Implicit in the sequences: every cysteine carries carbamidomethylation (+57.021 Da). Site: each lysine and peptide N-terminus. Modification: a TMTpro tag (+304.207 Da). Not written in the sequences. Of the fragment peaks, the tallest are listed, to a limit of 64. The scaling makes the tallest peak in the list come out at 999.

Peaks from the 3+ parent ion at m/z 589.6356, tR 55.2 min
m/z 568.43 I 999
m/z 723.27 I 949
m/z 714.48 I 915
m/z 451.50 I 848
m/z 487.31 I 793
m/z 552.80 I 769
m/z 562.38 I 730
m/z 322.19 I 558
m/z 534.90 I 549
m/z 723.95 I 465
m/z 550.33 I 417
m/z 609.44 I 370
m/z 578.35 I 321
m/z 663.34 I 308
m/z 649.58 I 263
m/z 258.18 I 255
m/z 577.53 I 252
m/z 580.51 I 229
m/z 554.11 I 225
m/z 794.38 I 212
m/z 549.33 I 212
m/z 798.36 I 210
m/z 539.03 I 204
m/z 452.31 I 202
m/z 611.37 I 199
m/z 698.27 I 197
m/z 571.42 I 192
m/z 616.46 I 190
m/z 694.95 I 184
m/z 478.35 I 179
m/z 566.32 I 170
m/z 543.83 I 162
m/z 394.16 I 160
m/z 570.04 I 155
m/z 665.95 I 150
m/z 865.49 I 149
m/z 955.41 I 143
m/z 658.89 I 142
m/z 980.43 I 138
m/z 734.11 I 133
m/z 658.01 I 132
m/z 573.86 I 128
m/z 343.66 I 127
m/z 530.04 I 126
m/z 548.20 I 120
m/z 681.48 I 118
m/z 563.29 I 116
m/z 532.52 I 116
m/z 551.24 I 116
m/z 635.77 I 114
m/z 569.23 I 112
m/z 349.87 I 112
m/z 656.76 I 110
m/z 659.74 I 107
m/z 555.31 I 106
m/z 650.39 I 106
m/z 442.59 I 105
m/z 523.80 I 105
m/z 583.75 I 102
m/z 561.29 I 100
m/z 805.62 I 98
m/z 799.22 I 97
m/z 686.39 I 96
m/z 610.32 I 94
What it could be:
1) IMHTDAMIIDM(+15.99)R 99%
Modified residues: oxidation on M11 | Chemical formula: C68[13C]7H128N18[15N]2O22S3 | Monoisotopic mass: 1765.8850 Da | Mass error: -0.0 ppm | Observed mass: 1765.885 Da | Order not shown by the fragments: I1-M2, M11-R12
Peak labels: [(322.19, "y2"), (343.66, "b3++"), (478.35, "b6-H2O++"), (487.31, "b6++"), (549.33, "b2"), (550.33, "y4"), (551.24, "y4 isotope"), (552.80, "b7++"), (583.75, "parent-H2O+++"), (609.44, "b8++"), (663.34, "y5"), (665.95, "b9++"), (686.39, "b3"), (714.48, "b10-H2O++"), (723.27, "b10++"), (794.38, "y6"), (865.49, "y7"), (980.43, "y8")]

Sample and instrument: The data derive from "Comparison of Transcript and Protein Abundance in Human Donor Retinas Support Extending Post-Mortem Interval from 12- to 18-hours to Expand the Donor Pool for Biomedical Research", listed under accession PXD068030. The sample comes from Homo sapiens. Sample conditions: material: retina (macular punch inferior to fovea); mixed in multiplex: post-mortem interval 12 h and 18 h, 7 donors; fraction: high pH fraction 25% acetonitrile. Proteolysis: trypsin. Measured on Orbitrap Eclipse (CID). Low-resolution MS/MS; allow 0.5 m/z on fragment masses.